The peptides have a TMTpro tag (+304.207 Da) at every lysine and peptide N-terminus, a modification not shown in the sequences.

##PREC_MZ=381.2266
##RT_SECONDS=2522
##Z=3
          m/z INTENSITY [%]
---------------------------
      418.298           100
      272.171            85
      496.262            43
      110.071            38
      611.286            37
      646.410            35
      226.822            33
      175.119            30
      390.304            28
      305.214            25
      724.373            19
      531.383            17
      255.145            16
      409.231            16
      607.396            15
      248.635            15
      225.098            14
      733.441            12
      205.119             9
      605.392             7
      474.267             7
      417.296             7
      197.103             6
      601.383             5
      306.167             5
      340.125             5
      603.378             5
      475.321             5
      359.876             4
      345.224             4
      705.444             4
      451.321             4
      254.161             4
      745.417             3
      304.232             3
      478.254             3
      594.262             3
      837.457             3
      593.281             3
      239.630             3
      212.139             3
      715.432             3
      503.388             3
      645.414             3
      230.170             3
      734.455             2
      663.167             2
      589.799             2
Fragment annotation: 175.119 -> y1 +R, 272.171 -> y2 +P, 409.231 -> y3 +H, 205.119 -> y3++, 496.262 -> y4 +S, 248.635 -> y4++, 611.286 -> y5 +D, 724.373 -> y6 +L, 418.298 -> b1 +L, 531.383 -> b2 +L, 646.410 -> b3 +D, 733.441 -> b4 +S, 254.161 -> y2-H2O, 255.145 -> y2-NH3, 478.254 -> y4-H2O, 239.630 -> y4-H2O++, 593.281 -> y5-H2O, 594.262 -> y5-NH3, 715.432 -> b4-H2O, 390.304 -> a1, 503.388 -> a2, 705.444 -> a4, 197.103 -> int(SH-CO), 225.098 -> int(SH), 340.125 -> int(DSH), 110.071 -> immonium H, 305.214 -> cleaved tag
Proposed sequence: LLDSHPR
How sure: 0.99
Modifications: only the fixed ones
Precursor error: +0.3 ppm
Explained intensity: 82%
Backbone bonds with an ion: 6 of 6
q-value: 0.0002

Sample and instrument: Enzyme used for proteolysis: trypsin. MS used: Orbitrap Fusion Lumos.